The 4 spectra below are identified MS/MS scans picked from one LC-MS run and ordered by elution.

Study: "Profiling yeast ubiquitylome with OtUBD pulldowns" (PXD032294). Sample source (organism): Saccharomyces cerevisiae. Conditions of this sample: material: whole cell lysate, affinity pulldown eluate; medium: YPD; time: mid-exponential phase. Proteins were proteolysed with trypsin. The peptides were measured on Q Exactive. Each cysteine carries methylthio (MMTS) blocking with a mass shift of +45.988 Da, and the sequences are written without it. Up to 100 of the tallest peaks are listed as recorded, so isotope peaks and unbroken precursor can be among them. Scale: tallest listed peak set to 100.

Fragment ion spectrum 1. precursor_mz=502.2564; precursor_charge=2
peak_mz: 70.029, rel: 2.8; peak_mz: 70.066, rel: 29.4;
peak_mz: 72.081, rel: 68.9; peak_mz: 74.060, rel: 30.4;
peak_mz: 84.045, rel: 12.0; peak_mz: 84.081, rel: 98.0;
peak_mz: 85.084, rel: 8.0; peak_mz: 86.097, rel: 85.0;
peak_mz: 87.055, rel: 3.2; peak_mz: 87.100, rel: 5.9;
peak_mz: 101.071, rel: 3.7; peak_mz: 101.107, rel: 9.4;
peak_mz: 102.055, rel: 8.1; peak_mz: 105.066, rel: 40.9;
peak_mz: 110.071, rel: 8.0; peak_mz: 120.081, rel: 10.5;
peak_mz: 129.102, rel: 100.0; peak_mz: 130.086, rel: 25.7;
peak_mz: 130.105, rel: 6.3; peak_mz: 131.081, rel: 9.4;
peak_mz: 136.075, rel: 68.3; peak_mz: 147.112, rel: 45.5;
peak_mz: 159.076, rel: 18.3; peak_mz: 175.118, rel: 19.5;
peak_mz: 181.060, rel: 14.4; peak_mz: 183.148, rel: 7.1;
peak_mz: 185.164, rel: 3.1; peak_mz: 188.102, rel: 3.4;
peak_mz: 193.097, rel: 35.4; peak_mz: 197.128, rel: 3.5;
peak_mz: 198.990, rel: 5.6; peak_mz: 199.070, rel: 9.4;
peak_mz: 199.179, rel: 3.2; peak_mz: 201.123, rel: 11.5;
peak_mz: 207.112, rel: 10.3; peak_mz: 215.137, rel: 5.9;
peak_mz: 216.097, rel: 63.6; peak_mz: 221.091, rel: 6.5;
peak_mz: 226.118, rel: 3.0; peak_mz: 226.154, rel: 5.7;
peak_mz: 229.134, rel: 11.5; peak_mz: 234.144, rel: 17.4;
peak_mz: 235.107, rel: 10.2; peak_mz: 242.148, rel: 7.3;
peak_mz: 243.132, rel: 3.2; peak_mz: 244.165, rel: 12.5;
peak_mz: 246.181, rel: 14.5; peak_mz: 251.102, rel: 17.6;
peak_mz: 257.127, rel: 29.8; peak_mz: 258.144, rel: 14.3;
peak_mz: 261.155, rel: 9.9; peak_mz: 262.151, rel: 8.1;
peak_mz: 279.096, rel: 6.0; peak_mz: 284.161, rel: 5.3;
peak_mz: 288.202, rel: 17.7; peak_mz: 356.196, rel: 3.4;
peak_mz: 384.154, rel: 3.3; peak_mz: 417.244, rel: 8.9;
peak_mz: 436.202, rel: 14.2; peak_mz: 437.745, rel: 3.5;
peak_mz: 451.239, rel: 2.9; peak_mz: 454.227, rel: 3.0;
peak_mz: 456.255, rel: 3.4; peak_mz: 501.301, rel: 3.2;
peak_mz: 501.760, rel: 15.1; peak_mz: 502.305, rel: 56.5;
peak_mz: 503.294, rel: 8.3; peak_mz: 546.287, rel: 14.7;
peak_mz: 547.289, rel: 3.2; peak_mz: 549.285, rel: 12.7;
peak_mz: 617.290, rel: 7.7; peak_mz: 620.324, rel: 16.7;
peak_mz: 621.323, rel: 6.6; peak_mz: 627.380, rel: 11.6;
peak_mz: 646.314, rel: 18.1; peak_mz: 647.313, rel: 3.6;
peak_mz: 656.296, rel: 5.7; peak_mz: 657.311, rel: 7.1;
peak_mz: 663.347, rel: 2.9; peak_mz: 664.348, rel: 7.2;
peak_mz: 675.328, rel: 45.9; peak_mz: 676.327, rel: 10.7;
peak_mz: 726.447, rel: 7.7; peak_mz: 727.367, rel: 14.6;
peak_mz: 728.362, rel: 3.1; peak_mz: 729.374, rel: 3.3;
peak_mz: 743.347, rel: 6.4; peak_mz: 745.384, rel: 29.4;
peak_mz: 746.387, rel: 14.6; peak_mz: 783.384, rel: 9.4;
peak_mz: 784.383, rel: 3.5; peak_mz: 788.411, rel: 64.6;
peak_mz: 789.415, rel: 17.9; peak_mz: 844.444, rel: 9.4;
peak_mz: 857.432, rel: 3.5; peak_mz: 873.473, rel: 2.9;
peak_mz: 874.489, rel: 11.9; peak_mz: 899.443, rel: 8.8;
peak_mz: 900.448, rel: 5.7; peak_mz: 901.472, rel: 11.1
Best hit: SQIEEEIR
Reliability: 99%
Could also be: n/a
Chemical formula: C41H70N12O17
Precursor mass error: +0.1 ppm
Share of listed intensity explained: 26%
Protein match: GTPase-activating protein GYP5 (GYP5, Q12344)
Location: 802-809
Residues the ladder does not order: S1-Q2
Assignments: 175.12 is y1, 288.20 is y2, 417.24 is y3, 546.29 is y4, 675.33 is y5, 788.41 is y6, 216.10 is b2, 657.31 is y5-H2O, 899.44 is y7-NH3, 199.07 is b2-NH3, 188.10 is a2, 84.05 is imm. E-H2O, 86.10 is imm. L/I, 101.07 is imm. Q, 102.06 is imm. E, 87.10 is imm. L/I 13C, 547.29 is y4 13C, 676.33 is y5 13C, 789.42 is y6 13C, 900.45 is y7-NH3 13C

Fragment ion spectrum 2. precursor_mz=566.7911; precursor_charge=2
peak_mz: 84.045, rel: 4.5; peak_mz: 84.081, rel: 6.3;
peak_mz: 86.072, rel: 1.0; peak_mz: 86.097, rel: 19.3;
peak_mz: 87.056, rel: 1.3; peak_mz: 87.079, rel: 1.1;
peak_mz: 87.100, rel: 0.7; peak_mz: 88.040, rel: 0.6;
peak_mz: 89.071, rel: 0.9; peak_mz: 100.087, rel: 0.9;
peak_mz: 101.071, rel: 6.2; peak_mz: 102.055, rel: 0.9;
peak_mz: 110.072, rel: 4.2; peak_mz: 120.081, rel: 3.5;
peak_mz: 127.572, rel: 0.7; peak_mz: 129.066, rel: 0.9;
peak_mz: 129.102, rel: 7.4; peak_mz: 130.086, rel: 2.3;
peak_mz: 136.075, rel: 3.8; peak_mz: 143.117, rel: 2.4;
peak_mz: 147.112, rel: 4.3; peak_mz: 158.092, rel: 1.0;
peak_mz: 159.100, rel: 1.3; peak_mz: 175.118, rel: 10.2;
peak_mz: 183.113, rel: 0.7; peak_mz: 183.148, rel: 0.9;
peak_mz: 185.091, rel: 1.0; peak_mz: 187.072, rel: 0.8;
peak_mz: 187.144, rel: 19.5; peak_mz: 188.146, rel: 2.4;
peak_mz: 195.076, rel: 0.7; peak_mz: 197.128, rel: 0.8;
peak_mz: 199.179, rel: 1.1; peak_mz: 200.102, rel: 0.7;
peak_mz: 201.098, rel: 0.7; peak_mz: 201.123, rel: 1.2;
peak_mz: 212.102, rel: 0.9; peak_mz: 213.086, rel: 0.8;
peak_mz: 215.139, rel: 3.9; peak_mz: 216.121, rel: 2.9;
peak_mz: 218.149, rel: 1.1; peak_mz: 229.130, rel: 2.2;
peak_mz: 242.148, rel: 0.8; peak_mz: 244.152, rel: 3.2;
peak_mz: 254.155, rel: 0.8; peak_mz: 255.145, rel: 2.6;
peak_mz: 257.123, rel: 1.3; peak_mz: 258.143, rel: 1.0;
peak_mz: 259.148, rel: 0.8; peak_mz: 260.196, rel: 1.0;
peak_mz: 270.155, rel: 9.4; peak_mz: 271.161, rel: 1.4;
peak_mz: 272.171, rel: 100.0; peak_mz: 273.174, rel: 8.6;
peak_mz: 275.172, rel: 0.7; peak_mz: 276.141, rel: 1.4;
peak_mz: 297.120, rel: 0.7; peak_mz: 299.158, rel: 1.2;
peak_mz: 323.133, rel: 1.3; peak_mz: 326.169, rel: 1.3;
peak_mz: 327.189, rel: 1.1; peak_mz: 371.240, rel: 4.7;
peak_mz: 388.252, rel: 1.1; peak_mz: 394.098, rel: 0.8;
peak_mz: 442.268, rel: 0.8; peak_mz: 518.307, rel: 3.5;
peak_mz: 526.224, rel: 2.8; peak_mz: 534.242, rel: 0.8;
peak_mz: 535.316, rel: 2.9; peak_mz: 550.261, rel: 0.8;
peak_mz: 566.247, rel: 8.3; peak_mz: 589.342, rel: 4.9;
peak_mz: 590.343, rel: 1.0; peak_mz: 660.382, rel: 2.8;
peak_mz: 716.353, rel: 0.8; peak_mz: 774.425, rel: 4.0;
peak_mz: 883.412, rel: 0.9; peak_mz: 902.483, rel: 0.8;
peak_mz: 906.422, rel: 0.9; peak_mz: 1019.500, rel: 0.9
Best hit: ETQNAAFPVR
Reliability: 85%
Could also be: n/a
Chemical formula: C49H77N15O16
Precursor mass error: +0.3 ppm
Share of listed intensity explained: 17%
Protein match: Sulfiredoxin (SRX1, P36077)
Location: 96-105
Residues the ladder does not order: E1-T2, P8-V9
Assignments: 175.12 is y1, 371.24 is y3, 518.31 is y4, 589.34 is y5, 660.38 is y6, 774.43 is y7, 902.48 is y8, 158.09 is y1-NH3, 213.09 is b2-H2O, 526.22 is b5-H2O, 102.06 is a1, 84.05 is imm. E-H2O, 87.06 is imm. N, 101.07 is imm. Q, 120.08 is imm. F, 590.34 is y5 13C

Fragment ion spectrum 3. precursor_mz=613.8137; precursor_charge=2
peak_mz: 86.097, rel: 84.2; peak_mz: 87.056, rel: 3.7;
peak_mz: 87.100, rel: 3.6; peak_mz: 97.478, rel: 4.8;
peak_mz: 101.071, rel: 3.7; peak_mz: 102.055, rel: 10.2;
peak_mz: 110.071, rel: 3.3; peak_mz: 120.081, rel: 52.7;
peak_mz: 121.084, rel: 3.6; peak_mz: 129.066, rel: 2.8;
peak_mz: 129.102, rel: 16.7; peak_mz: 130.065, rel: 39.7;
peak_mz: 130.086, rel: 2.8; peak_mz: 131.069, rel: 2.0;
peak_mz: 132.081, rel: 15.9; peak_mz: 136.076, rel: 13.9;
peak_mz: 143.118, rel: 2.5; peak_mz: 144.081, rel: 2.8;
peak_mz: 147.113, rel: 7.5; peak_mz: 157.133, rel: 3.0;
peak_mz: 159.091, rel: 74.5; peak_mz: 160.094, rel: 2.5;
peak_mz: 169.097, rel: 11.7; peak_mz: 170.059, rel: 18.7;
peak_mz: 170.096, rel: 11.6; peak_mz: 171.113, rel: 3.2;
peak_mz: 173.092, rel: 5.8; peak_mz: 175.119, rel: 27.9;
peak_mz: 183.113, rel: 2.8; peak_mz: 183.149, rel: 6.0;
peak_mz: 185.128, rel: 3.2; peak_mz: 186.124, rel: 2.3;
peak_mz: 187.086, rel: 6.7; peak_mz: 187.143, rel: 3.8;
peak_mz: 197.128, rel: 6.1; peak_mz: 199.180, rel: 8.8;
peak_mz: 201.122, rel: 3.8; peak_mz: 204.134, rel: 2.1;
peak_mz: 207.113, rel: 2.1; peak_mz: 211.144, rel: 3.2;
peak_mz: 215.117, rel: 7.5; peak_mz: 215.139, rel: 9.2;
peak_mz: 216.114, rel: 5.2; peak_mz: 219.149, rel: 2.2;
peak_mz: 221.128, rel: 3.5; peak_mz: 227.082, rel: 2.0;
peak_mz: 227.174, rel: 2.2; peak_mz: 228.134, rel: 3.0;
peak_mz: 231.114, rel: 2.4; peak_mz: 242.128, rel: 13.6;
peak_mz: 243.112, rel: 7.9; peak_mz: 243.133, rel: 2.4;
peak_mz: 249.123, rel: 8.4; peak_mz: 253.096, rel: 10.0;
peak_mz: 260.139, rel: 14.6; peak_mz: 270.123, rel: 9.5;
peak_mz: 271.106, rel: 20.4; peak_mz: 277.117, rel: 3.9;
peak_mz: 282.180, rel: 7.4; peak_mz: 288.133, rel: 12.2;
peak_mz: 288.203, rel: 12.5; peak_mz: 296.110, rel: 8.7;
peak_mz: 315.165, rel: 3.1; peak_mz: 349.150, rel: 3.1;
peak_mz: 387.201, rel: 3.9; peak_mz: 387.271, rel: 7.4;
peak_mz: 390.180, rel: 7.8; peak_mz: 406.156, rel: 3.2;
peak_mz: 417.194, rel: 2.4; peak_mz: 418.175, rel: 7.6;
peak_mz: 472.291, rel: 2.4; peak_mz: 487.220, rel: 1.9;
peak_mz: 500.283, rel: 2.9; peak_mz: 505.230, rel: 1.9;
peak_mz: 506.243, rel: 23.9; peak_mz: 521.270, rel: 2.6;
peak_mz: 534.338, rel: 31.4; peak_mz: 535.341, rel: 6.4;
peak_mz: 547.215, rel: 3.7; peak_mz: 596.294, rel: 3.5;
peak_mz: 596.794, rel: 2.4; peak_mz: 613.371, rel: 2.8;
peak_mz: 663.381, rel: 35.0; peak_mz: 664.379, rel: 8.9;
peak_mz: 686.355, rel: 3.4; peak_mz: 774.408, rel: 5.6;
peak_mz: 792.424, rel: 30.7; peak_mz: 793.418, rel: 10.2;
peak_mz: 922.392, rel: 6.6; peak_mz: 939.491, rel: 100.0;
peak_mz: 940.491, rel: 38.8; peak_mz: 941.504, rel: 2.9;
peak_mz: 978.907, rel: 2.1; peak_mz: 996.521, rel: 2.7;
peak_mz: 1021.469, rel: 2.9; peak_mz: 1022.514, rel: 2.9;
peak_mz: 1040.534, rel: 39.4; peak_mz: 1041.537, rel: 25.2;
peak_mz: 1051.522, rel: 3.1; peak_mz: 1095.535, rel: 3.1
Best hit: WTFEEFVLR
Reliability: 99%
Could also be: n/a
Chemical formula: C60H83N13O15
Precursor mass error: -0.3 ppm
Share of listed intensity explained: 60%
Protein match: Myosin-2 (MYO2, P19524)
Location: 709-717
Residues the ladder does not order: none
Assignments: 175.12 is y1, 288.20 is y2, 387.27 is y3, 534.34 is y4, 663.38 is y5, 792.42 is y6, 939.49 is y7, 1040.53 is y8, 288.13 is b2, 774.41 is y6-H2O, 270.12 is b2-H2O, 417.19 is b3-H2O, 260.14 is a2, 221.13 is internal TF-CO, 231.11 is internal TF-H2O, 249.12 is internal TF, 277.12 is internal FE, 505.23 is internal EEFV, 86.10 is imm. L/I, 102.06 is imm. E, 120.08 is imm. F, 159.09 is imm. W, 87.10 is imm. L/I 13C, 121.08 is imm. F 13C, 160.09 is imm. W 13C, 535.34 is y4 13C, 664.38 is y5 13C, 940.49 is y7 13C, 1041.54 is y8 13C

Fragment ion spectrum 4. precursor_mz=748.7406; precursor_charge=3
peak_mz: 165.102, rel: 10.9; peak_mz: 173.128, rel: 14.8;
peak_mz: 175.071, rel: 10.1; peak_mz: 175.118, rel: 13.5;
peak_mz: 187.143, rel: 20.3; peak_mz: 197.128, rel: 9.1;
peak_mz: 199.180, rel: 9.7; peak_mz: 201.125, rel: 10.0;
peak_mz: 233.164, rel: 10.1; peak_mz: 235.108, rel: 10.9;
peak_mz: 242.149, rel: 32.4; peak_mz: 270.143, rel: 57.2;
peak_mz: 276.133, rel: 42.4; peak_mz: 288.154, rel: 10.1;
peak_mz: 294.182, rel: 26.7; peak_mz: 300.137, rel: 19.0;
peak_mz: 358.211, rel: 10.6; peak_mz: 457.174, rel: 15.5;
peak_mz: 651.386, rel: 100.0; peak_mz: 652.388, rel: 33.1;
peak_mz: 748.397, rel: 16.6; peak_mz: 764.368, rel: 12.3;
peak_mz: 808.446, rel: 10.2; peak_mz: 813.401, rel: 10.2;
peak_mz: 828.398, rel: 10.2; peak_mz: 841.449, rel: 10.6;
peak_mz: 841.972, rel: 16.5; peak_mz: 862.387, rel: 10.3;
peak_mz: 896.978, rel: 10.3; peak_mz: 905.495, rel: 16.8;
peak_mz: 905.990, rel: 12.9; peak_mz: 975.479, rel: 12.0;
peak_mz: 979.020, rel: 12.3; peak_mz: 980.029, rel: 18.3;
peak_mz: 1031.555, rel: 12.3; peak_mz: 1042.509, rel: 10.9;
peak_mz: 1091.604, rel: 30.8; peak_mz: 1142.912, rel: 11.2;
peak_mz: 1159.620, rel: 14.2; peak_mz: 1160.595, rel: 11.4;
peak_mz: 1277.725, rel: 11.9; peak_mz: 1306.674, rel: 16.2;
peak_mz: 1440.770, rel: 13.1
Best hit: SSIFQIQYLIERDPFLFK
Reliability: 90%
Could also be: n/a
Chemical formula: C108H162N24O28
Precursor mass error: +0.4 ppm
Share of listed intensity explained: 42%
Protein match: Chromatin structure-remodeling complex protein RSC3 (RSC3, Q06639)
Location: 299-316
Residues the ladder does not order: Q5-Q7, L9-D13, P14-L16, F17-K18
Assignments: 294.18 is y2, 651.39 is y5, 1277.73 is y10, 1440.77 is y11, 905.50 is y14++, 979.02 is y15++, 175.07 is b2, 288.15 is b3, 896.98 is y14-NH3++, 270.14 is b3-H2O, 358.21 is internal PFL, 652.39 is y5 13C, 905.99 is y14++ 13C